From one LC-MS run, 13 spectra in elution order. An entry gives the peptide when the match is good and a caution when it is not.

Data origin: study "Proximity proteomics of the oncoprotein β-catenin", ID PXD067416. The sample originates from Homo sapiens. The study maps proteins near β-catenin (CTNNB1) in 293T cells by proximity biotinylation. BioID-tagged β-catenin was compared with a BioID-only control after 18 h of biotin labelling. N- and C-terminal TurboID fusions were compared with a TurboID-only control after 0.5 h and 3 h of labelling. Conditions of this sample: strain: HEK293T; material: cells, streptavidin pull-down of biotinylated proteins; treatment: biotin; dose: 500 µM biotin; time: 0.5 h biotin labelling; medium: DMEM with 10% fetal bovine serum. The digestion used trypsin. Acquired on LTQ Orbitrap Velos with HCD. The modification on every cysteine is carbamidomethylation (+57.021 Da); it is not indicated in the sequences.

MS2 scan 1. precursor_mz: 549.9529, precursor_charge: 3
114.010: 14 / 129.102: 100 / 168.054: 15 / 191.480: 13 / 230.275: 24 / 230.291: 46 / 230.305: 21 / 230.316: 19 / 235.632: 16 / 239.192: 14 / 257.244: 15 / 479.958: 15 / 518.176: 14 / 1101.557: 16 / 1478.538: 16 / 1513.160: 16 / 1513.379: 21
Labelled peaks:
b2^2+	129.102
b9	1101.557
Putative IDs:
1. KKTNELEEELSAEK (60%)
2. none of these (40%)

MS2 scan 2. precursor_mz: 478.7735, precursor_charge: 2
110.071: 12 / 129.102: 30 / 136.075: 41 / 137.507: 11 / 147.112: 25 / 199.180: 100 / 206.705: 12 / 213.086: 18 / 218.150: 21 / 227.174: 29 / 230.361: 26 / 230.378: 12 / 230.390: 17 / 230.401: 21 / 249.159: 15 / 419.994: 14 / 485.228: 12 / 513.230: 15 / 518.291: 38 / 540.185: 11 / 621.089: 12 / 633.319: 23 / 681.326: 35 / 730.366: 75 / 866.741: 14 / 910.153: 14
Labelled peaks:
y1-H2O	129.102
y1	147.112
a2	199.180
PD internal	213.086
y2	218.150
b2	227.174
PDSGGV internal	513.230
y6	518.291
y7	633.319
y8	730.366
Putative IDs:
1. ILPDSGGVAK (99%)
Modifications: none | Molecular formula: C42H73N11O14 | Matched intensity: 57% | Bond coverage: 5 of 9 | Species: Homo sapiens

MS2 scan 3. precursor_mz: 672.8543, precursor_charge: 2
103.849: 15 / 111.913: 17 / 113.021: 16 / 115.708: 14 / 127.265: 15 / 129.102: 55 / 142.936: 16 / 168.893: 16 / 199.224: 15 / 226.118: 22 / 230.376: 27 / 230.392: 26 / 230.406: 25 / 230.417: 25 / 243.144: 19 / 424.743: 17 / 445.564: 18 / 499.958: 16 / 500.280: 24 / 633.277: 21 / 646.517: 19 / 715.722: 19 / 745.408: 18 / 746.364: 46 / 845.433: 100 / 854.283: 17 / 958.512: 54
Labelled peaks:
b5	500.280
y5	633.277
y6	746.364
y7	845.433
y8	958.512
Putative IDs:
1. GSNKLVIEEAER (90%)
Modifications: none | Molecular formula: C56H97N17O21 | Matched intensity: 36% | Bond coverage: 4 of 11 | Species: Homo sapiens

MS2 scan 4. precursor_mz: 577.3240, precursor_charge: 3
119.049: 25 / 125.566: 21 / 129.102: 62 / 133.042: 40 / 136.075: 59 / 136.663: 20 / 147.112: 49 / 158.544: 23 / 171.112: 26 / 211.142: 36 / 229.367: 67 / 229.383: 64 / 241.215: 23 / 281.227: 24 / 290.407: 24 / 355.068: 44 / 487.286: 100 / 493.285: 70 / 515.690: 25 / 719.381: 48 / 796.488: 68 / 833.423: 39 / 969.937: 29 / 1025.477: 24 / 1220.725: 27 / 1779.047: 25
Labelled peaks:
y1-H2O	129.102
y1	147.112
y5	487.286
b5	493.285
b7	719.381
y8	796.488
b8	833.423
Putative IDs:
1. RPPAAPENTPLVPSGVK (90%)
Modifications: none | Molecular formula: C77H128N22O23 | Matched intensity: 41% | Bond coverage: 6 of 16 | Species: Homo sapiens

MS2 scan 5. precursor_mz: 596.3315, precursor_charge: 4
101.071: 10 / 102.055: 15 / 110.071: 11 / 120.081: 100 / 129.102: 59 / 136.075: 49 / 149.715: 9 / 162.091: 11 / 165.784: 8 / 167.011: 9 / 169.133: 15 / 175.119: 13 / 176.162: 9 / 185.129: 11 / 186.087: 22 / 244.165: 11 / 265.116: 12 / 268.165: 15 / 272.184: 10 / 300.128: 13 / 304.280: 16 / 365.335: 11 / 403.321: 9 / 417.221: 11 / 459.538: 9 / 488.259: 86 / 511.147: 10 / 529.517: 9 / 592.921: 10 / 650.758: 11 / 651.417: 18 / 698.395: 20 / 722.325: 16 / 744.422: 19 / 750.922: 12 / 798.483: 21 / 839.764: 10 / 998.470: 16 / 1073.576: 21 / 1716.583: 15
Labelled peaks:
immonium E	102.055
y1-H2O	129.102
immonium Y	136.075
y2	244.165
NAN internal	300.128
b3	417.221
b4	488.259
b6	698.395
y9	1073.576
Putative IDs:
1. RPYAPINANAIKAECSIRLPK (90%)
Modifications: only the fixed ones | Molecular formula: C105H176N32O29S | Matched intensity: 38% | Bond coverage: 5 of 20 | Species: Homo sapiens

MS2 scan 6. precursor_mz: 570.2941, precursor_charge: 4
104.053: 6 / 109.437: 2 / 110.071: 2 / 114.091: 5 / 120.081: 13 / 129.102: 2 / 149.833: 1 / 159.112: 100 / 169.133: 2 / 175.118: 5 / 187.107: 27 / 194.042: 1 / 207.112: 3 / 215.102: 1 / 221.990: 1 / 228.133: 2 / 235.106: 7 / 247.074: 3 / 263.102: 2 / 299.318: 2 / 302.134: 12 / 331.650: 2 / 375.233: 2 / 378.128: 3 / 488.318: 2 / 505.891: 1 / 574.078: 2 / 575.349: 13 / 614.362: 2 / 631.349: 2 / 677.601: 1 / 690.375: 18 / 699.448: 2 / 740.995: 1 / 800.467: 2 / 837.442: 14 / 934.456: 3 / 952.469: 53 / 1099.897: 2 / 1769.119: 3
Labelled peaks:
immonium F	120.081
y1	175.118
b2	228.133
TAE internal	302.134
y3	375.233
y6	690.375
y8-H2O	934.456
y8	952.469
Putative IDs:
1. NLPTRGTAEWLSFDVTDTVR (90%)
Modifications: none | Molecular formula: C100H156N28O33 | Matched intensity: 33% | Bond coverage: 5 of 19 | Species: Homo sapiens

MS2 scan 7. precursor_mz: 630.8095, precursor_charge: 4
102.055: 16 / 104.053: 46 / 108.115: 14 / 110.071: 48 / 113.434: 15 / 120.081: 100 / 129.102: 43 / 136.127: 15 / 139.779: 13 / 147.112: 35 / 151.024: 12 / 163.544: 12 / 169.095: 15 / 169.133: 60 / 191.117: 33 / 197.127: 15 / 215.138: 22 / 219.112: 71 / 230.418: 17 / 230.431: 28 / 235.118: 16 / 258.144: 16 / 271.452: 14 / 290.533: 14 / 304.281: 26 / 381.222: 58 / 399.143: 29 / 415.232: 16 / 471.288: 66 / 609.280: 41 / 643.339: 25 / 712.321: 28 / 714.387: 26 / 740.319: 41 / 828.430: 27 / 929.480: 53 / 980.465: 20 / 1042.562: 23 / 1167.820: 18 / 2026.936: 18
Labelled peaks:
immonium M	104.053
immonium H	110.071
immonium F	120.081
y1-H2O	129.102
y1	147.112
y2-NH3	258.144
b3	399.143
y4	471.288
b5	609.280
a6	712.321
b6	740.319
y8	980.465
Putative IDs:
1. TCHPIMPVASSFVLHCPDPVQK (90%)
Modifications: only the fixed ones | Molecular formula: C111H174N30O31S3 | Matched intensity: 43% | Bond coverage: 6 of 21 | Species: Homo sapiens

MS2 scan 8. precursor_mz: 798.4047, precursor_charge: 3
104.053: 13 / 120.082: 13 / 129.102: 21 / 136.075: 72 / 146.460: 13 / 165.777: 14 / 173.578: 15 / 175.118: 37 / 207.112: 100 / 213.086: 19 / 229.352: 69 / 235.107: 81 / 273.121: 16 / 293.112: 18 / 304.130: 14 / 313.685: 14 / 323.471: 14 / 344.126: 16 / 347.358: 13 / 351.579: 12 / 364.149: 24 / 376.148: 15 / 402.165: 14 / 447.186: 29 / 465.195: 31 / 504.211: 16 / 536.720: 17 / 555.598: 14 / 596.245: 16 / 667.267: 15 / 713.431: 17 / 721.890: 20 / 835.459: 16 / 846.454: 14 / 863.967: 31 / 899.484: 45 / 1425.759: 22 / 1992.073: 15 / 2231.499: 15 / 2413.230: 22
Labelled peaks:
immonium M	104.053
immonium F	120.082
immonium Y	136.075
y1	175.118
a2	207.112
b2	235.107
YE internal	293.112
TMA internal	304.130
b3	364.149
b4-H2O	447.186
b4	465.195
b6	667.267
y7	713.431
y14^2+	721.890
y17^2+	835.459
y18^2+	863.967
y19^2+	899.484
y14-NH3	1425.759
Putative IDs:
1. AYETMAGAGVPFSANGRPLASGIR (90%)
Modifications: none | Molecular formula: C104H165N31O32S | Matched intensity: 60% | Bond coverage: 9 of 23 | Species: Homo sapiens

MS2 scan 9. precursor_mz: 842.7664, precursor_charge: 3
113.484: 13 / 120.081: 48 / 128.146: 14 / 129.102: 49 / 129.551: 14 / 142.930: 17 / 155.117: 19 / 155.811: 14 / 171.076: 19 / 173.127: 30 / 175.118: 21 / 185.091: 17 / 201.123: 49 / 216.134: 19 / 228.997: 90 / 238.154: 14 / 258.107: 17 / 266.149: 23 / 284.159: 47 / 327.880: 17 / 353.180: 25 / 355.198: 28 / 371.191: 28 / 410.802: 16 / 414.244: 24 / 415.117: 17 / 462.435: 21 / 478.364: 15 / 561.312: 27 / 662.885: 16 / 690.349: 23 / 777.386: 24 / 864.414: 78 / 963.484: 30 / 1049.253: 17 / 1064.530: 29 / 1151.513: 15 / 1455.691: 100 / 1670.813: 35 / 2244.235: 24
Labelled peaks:
immonium F	120.081
a2	173.127
y1	175.118
SP internal	185.091
b2	201.123
SK internal	216.134
b3-H2O	284.159
PSVA internal	355.198
b4-H2O	371.191
y4	414.244
y5	561.312
y6	690.349
y7	777.386
y8	864.414
y9	963.484
y10	1064.530
y13	1455.691
y15	1670.813
Putative IDs:
1. ISTSPSVALSKPYMTVSSEFPAAR (90%)
Modifications: none | Molecular formula: C112H180N28O36S | Matched intensity: 57% | Bond coverage: 11 of 23 | Species: Homo sapiens

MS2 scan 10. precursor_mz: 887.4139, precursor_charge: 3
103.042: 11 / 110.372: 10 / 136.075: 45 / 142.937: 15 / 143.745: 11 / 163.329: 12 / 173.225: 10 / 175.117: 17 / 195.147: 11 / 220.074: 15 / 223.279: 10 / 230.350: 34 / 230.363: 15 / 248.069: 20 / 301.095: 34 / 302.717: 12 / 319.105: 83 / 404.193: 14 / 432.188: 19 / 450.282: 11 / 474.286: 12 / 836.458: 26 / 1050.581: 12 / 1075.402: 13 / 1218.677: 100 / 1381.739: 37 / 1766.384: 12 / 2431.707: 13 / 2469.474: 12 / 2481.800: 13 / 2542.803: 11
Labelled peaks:
immonium Y	136.075
y1	175.117
a2	220.074
b2	248.069
b3-H2O	301.095
b3	319.105
a4	404.193
b4	432.188
y3	450.282
y7	836.458
y9	1050.581
y11	1218.677
y12	1381.739
Putative IDs:
1. CSAIWSEDGCIYPATIASIDFKR (90%)
Modifications: only the fixed ones | Molecular formula: C117H178N30O37S2 | Matched intensity: 65% | Bond coverage: 9 of 22 | Species: Homo sapiens

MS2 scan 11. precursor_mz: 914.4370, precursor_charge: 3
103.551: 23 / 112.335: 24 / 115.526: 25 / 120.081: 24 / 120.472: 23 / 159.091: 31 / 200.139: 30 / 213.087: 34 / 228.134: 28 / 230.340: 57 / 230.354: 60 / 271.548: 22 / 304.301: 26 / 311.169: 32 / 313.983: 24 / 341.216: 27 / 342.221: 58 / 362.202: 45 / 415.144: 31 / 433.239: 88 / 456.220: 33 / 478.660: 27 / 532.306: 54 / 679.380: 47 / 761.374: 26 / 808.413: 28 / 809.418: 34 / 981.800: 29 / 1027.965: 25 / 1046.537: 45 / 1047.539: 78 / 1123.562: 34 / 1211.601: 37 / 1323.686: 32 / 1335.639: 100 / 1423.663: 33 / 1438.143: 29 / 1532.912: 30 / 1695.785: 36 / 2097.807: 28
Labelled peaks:
immonium F	120.081
immonium W	159.091
b3-H2O	311.169
y3	362.202
PDSD internal	415.144
y4	433.239
PTAW internal	456.220
y5	532.306
y6	679.380
b7	761.374
y7	808.413
b9	1046.537
y10	1123.562
y12	1335.639
y16	1695.785
Putative IDs:
1. ITNYPTAWVEGSSPDSDLEFVANTK (90%)
Modifications: none | Molecular formula: C122H181N29O43 | Matched intensity: 44% | Bond coverage: 9 of 24 | Species: Homo sapiens

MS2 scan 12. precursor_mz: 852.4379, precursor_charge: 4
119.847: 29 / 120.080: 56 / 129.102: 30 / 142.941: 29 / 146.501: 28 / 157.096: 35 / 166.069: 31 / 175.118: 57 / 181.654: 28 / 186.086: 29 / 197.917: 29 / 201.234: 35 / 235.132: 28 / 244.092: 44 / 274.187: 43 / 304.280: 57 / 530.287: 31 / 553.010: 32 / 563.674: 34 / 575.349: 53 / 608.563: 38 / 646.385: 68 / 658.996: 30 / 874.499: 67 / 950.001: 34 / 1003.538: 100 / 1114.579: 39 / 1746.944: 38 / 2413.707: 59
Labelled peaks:
y1	175.118
b3	244.092
y2	274.187
y5	575.349
y6	646.385
y8	874.499
y9	1003.538
Putative IDs:
1. GADMSVPDEKGNPPLWLALANNLEDIASTLVR (60%)
2. none of these (40%)

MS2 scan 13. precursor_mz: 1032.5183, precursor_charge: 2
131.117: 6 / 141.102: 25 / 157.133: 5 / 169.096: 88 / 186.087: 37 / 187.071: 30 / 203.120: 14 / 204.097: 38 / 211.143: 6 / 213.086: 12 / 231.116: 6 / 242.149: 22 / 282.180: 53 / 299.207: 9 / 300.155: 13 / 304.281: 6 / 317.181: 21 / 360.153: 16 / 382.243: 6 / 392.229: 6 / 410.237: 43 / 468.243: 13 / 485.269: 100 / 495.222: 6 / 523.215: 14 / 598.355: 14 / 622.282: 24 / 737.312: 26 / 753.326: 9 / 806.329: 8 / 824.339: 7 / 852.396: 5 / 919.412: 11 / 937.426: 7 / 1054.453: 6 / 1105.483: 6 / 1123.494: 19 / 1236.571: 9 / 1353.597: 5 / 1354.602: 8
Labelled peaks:
y2-H2O	186.087
y2-NH3	187.071
a2	203.120
y2	204.097
b2	231.116
LPA internal	282.180
y3-NH3	300.155
y3	317.181
PDF internal	360.153
PALQ internal	410.237
y5-NH3	468.243
y5	485.269
PDFY internal	523.215
y6	598.355
PDFYV internal	622.282
PDFYVD internal	737.312
b6	753.326
b7	852.396
b9	1054.453
b12	1353.597
b12 iso1	1354.602
Putative IDs:
1. MVPDFYVDSIADLLPALQG (99%)
Modifications: none | Molecular formula: C95H146N20O29S | Matched intensity: 65% | Bond coverage: 9 of 18 | Species: Homo sapiens